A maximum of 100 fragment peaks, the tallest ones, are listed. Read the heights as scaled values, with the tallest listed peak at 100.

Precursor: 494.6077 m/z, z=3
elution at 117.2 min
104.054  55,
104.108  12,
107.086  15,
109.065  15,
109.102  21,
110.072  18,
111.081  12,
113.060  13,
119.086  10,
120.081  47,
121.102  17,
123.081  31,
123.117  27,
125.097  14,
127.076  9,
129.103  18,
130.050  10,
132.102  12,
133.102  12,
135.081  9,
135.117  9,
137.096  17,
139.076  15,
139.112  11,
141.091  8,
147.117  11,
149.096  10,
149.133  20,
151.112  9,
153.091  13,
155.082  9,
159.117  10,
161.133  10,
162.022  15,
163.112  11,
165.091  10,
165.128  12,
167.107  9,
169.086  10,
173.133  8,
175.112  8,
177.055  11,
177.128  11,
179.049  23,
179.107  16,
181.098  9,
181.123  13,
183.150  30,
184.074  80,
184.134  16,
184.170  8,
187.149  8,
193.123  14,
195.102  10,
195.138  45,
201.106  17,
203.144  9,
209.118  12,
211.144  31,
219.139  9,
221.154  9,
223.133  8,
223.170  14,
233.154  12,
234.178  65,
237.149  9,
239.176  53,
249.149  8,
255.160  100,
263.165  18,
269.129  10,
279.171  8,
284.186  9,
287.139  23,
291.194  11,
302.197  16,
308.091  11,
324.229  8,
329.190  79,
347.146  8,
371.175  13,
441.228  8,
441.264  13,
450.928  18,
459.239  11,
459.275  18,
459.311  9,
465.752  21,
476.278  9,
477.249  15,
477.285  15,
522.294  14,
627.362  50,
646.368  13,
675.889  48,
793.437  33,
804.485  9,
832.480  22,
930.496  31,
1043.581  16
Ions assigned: 132.102 = y(1) +L | 279.171 = y(2) +F | 646.368 = y(5) +NRP | 793.437 = y(6) +F | 930.496 = y(7) +H | 465.752 = y(7)^2+ | 1043.581 = y(8) +L | 522.294 = y(8)^2+ | 627.362 = y(10)^2+ +PI | 675.889 = y(11)^2+ +P | 450.928 = y(11)^3+ | 201.106 = a(2) | 324.229 = internal-PIL | 104.054 = Imm-M | 110.072 = Imm-H | 120.081 = Imm-F
Leading candidate: MPPILHFNRPFL
Estimated probability: 0.99
PTMs: none
Elemental formula: C72H108N18O14S
Bonds covered: 8 of 11
Species: Mus musculus
Observed mass: 1480.801 Da
Residues the ladder does not order: P3-I4, N8-P10

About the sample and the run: Sample from Mus musculus. Sample details: material: liver; strain: C57BL/KS; genotype: Lepr db/+; health: lean control; time: age 15 weeks. A protease was not used on the sample before the peptides were measured. Peptide fragmentation: HCD.